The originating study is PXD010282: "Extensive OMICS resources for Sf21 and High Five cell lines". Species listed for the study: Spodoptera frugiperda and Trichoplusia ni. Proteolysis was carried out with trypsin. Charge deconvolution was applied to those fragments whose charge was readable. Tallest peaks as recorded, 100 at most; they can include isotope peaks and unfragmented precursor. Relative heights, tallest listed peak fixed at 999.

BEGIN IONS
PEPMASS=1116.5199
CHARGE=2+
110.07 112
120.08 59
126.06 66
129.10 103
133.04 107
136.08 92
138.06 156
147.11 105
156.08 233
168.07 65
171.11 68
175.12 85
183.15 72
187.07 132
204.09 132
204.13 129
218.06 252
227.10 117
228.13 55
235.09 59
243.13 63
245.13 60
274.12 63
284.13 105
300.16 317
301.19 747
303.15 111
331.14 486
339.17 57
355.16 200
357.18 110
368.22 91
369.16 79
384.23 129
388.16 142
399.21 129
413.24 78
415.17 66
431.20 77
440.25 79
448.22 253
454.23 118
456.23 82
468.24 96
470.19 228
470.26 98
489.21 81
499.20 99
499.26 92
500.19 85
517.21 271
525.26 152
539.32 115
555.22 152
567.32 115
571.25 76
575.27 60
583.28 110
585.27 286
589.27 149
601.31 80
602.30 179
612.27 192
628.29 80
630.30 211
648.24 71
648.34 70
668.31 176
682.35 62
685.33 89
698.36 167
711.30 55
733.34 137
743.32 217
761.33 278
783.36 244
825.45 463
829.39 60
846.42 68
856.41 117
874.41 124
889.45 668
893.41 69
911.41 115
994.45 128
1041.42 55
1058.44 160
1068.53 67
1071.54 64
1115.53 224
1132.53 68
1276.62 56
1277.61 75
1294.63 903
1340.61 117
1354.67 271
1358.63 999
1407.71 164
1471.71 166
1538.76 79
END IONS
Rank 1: C(cam)GLGELMLPENEPGSSIM(ox)PGK, very high, 99%
Modified residues: carbamidomethylation on C1 and oxidation on M18
Calculated monoisotopic mass: 2231.0272 Da
Intensity explained: 59%
Bond coverage: 14 of 20
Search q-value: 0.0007
Neutral mass: 2231.025 Da
Fragment annotation:
y1-H2O	129.10
a1	133.04
y1	147.11
y2	204.13
b2	218.06
int(GLG)	228.13
int(EPG)	284.13
int(LGE)	300.16
y3	301.19
a3	303.15
b3	331.14
int(GLGE)	357.18
y4-CH4SO	384.23
b4	388.16
int(LGEL)	413.24
y4-NH3	431.20
y4	448.22
int(LPEN)	454.23
int(PENE)	470.19
b5-H2O	499.20
b5	517.21
int(PGSSIM(ox))	589.27
a6	602.30
b6	630.30
y6	648.34
a7	733.34
b7-H2O	743.32
b7	761.33
y9-CH4SO	825.45
a8	846.42
b8-H2O	856.41
b8	874.41
y9	889.45
y11-CH4SO	1068.53
y11	1132.53
y13-CH4SO	1294.63
y13-H2O	1340.61
y13	1358.63
y14-CH4SO	1407.71
y14	1471.71
y15-CH4SO	1538.76